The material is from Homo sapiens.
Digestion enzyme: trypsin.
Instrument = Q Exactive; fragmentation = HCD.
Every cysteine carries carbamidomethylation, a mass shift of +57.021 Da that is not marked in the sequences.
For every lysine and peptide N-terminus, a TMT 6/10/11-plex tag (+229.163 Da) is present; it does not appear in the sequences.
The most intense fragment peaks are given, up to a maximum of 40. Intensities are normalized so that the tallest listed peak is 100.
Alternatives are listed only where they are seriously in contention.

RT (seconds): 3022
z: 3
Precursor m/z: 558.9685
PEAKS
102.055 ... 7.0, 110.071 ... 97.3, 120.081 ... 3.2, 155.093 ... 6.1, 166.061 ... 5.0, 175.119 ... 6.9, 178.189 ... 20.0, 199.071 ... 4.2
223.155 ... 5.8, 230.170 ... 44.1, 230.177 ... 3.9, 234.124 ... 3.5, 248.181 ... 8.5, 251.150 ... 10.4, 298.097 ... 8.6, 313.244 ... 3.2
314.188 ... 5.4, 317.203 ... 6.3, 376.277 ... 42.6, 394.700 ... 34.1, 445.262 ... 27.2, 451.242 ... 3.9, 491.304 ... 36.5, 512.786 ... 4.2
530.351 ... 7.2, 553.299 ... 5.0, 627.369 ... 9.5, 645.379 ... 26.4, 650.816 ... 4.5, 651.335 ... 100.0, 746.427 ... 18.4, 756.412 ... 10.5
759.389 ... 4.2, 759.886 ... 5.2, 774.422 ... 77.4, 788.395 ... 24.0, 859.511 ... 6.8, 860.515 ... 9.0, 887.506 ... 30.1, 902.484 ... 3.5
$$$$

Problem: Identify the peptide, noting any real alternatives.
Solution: SQLSELHCDK (confidence 99%)

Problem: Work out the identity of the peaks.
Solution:
102.055,Imm-E
110.071,Imm-H
223.155,internal LH-28
230.170,intact tag
251.150,internal LH
298.097,internal HC
317.203,b1
376.277,y1
394.700,y4^2+
445.262,b2
451.242,y5^2+
491.304,y2
512.786,b7^2+
530.351,a3
553.299,precursor-17^3+
627.369,b4-18
645.379,b4
651.335,y3
746.427,a5
756.412,b5-18
774.422,b5
788.395,y4
859.511,a6
887.506,b6